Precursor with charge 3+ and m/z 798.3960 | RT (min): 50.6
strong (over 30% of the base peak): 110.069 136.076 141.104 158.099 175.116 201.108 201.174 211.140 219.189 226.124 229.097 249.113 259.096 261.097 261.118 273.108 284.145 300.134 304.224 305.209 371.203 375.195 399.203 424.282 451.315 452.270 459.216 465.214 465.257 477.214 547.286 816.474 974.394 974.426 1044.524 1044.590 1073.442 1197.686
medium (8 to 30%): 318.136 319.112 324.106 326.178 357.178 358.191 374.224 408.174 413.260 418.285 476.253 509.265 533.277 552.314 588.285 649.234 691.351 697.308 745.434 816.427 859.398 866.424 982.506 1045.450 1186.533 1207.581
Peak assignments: 136.076 immonium Y; 175.116 y1; 375.195 y3; 459.216 y4-NH3; 476.253 y4; 547.286 y5; 745.434 y7; 816.474 y8; 974.394 b5; 1186.533 b7
Interpretation: (+304.21)-C(+57.02)YC(+57.02)ADVIYPMAVVATAER
Confidence: 0.90
Chemical formula: C97[13C]7H165N26[15N]O31S3 | Calculated mass: 2392.1532 Da | Precursor mass error: +5.4 ppm | Matched intensity: 17% | Bond coverage: 8 of 17 | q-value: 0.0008 | Protein match: mRNA export factor (Rae1, Q3SWS8) | Taxon: Rattus norvegicus | Residues whose order the peaks leave open: C1-D5, V6-I7, Y8-M10, A16-E17

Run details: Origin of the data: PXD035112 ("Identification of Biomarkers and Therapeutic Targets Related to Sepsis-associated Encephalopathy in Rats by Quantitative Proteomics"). Source organism: Rattus norvegicus. The study looks for brain proteins altered in sepsis-associated encephalopathy in a rat model. Rats got cecal ligation and puncture (CLP) or sham surgery, whole brains were taken 24 h later, and pooled brain lysates from both groups were compared by isobaric-labelled quantitative proteomics. Whole brains (3 pooled per tube) lysed in SDS buffer, reduced, alkylated, trypsin digested, iTRAQ 8-plex labelled, high-pH reversed-phase fractionated into 12 fractions, nano-LC C18 with data-dependent acquisition on a TripleTOF 5600. Sample details: strain: Sprague-Dawley; material: whole brain tissue; time: 24 h after surgery; mixed groups: cecal ligation and puncture sepsis and sham surgery. Protease for the digest: trypsin. Data were collected on TripleTOF 5600.